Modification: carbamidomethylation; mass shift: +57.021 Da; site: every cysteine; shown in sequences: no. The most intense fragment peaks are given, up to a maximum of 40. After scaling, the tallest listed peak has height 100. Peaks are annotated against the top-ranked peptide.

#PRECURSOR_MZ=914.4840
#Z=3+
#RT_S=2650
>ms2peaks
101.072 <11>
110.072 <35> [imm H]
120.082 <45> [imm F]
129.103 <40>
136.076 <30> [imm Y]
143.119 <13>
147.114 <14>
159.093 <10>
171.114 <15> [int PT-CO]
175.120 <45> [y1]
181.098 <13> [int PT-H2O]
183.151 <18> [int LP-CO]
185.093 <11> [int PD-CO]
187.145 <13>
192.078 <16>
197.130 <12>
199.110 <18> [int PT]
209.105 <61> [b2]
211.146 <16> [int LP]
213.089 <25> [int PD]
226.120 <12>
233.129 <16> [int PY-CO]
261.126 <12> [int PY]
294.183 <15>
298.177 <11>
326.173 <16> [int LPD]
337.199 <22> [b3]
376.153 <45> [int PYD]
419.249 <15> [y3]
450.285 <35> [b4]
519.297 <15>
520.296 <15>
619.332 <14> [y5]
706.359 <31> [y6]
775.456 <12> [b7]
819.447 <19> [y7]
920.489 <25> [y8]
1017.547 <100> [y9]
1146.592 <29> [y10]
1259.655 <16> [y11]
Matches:
- AHKLPDLPYDFNALEPTISAEIMR (very strong)
Formula: C124H193N31O37S
Theoretical neutral mass: 2740.3894 Da
Share of listed intensity explained: 79%
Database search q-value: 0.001
Peptide ends: one end was not made by the enzyme
Stretches of unproven order: A1-H2, P5-L7, P8-A13, A20-E21, I22-M23

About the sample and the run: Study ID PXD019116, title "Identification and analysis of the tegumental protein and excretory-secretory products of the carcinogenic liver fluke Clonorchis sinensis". Organisms in this study: Rattus norvegicus and Clonorchis sinensis. Recorded for this sample: time: adult stage. Protein digestion was performed with trypsin. Run on LTQ Orbitrap Elite.